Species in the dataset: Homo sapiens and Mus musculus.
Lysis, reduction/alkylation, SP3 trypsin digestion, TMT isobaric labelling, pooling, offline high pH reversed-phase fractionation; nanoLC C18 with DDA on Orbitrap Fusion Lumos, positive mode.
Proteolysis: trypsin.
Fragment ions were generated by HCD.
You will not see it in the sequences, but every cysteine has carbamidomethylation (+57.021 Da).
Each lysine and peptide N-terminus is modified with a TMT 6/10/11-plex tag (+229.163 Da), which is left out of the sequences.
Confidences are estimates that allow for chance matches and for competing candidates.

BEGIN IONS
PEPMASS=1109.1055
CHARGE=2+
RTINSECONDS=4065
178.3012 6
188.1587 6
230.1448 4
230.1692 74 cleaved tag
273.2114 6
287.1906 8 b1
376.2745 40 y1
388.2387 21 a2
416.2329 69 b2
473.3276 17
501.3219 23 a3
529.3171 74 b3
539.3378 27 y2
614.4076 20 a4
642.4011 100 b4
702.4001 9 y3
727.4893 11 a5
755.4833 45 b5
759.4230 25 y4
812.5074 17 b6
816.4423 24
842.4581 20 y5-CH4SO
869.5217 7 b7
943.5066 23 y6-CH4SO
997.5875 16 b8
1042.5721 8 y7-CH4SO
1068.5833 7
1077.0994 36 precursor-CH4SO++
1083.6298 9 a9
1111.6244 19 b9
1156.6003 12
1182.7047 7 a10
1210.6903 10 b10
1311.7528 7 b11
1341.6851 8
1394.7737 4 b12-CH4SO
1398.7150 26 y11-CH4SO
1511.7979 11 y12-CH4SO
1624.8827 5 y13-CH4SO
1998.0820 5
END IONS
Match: GEILIGGQNVTM[Oxidation]GYYK - 0.99
PTMs: oxidation on M12
Calculated mass: 2216.1917 Da
Precursor error: +2.1 ppm
Cleavages seen: 15 of 15
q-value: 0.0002
Protein match: Fatty acid CoA ligase Acsl3 (Acsl3, Q9CZW4)
Protein positions: 526-541
Taxon: Mus musculus
Neutral mass: 2216.196 Da